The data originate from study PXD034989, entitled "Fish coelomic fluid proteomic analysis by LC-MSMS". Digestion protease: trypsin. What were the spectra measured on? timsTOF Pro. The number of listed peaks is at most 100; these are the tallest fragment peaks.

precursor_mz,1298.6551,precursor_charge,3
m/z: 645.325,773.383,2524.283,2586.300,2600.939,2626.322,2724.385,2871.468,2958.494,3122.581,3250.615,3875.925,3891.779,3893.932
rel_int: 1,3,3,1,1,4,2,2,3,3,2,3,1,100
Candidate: ALEMSLQYSFVTPLTSMVVTKPETDEGPEGPLIADK
Certainty: 0.60
Precursor neutral mass: 3892.943 Da
Matched peaks:
- 645.325: b6
- 773.383: b7
- 2524.283: y24
- 2724.385: y26
- 2871.468: y27
- 2958.494: y28
- 3893.932: parent